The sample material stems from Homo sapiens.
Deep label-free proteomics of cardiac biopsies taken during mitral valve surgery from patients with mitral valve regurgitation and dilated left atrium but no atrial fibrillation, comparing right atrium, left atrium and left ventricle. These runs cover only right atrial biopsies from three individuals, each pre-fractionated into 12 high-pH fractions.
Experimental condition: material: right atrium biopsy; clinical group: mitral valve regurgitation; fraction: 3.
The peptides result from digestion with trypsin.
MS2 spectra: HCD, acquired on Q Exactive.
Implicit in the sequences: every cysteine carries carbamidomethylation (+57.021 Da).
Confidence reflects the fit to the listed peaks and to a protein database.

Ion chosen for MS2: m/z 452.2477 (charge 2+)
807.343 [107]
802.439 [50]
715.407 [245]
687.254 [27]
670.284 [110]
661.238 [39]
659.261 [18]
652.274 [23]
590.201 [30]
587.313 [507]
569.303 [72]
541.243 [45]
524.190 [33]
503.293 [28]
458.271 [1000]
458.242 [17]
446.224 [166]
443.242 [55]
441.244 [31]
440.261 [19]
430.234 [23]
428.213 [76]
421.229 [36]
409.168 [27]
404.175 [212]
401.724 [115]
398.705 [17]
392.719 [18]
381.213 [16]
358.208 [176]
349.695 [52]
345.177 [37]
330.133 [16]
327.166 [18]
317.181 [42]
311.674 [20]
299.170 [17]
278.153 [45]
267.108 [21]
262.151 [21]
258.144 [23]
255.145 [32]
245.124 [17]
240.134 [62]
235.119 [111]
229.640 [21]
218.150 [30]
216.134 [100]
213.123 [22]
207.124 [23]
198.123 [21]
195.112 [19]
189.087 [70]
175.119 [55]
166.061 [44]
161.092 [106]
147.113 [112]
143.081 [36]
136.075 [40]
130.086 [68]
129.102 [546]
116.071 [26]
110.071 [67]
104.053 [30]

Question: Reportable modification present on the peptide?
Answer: No modifications to list.

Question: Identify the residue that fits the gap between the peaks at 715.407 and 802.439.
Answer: With a residue mass of 87.032, serine (S) matches the gap of 87.032.

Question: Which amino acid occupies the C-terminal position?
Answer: It is arginine (R).

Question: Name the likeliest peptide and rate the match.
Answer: TSKEPVSR - 0.99

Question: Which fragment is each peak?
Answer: a2 (161.092), y1 (175.119), b2 (189.087), int SK-H2O (198.123), int SK (216.134), y4^2+ (229.640), int KE-H2O (240.134), y2-NH3 (245.124), int KE (258.144), y2 (262.151), b3-H2O (299.170), b3 (317.181), int SKE-H2O (327.166), int SKE (345.177), y6-NH3^2+ (349.695), y6^2+ (358.208), y7-H2O^2+ (392.719), y7^2+ (401.724), b4-H2O (428.213), y4-H2O (440.261), y4-NH3 (441.244), precursor-H2O^2+ (443.242), b4 (446.224), y4 (458.271), y5-H2O (569.303), y5 (587.313), y6 (715.407), y7 (802.439)

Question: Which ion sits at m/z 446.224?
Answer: The peak at m/z 446.224 is the ion b4, which here means the first 4 residues (TSKE), charge 1+.

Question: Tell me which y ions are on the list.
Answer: y1, y2, y4, y5, y6 and y7.

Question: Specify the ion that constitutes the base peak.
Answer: At m/z 458.271 the ion is y4, which denotes the last 4 residues (PVSR), charge 1+.

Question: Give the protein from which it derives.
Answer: AP-2 complex subunit alpha-1 (AP2A1, O95782), residues 960 to 967.